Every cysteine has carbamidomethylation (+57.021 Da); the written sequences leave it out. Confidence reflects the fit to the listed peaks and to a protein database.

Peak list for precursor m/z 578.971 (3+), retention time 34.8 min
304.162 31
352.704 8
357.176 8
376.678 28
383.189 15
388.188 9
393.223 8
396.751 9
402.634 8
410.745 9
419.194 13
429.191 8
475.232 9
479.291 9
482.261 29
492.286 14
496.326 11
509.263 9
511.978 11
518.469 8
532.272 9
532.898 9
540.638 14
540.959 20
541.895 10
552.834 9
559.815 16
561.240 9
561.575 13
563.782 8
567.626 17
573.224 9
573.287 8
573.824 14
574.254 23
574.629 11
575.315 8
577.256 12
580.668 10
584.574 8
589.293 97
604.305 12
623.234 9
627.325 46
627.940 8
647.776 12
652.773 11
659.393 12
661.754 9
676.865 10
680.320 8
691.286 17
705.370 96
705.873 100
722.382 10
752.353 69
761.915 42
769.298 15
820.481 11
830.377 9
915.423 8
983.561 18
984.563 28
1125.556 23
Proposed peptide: DPIGVKPLYYGLDER, probability 99%
Chemical formula: C80H123N19O24
Share of listed intensity explained: 59%
Bonds covered: 11 of 14
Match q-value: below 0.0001
Residues whose order the peaks leave open: D1-P2, P7-L8, E14-R15
Interpreted peaks:
304.162 31 y2
352.704 8 unassigned
357.176 8 unassigned
376.678 28 y6^2
383.189 15 b4
388.188 9 unassigned
393.223 8 unassigned
396.751 9 unassigned
402.634 8 unassigned
410.745 9 b8^2
419.194 13 y3
429.191 8 unassigned
475.232 9 unassigned
479.291 9 unassigned
482.261 29 b5
492.286 14 b9^2
496.326 11 unassigned
509.263 9 unassigned
511.978 11 unassigned
518.469 8 unassigned
532.272 9 y4
532.898 9 unassigned
540.638 14 unassigned
540.959 20 unassigned
541.895 10 unassigned
552.834 9 unassigned
559.815 16 unassigned
561.240 9 unassigned
561.575 13 unassigned
563.782 8 unassigned
567.626 17 unassigned
573.224 9 unassigned
573.287 8 precursor-NH3^3
573.824 14 b10^2
574.254 23 unassigned
574.629 11 unassigned
575.315 8 unassigned
577.256 12 unassigned
580.668 10 unassigned
584.574 8 unassigned
589.293 97 y5
604.305 12 unassigned
623.234 9 unassigned
627.325 46 y10^2
627.940 8 unassigned
647.776 12 unassigned
652.773 11 unassigned
659.393 12 unassigned
661.754 9 unassigned
676.865 10 y11^2
680.320 8 unassigned
691.286 17 unassigned
705.370 96 y12^2
705.873 100 y12^2 isotope
722.382 10 unassigned
752.353 69 y6
761.915 42 y13^2
769.298 15 unassigned
820.481 11 b8
830.377 9 unassigned
915.423 8 y7
983.561 18 b9
984.563 28 unassigned
1125.556 23 y9

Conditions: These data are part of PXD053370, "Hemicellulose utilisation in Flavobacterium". Sample origin: Flavobacterium sp. F52. Sample conditions: strain: DSM2064 (UW101); material: whole cells; medium: minimal A medium with xyloglucan. Proteins were digested with trypsin. Measured on Orbitrap Fusion.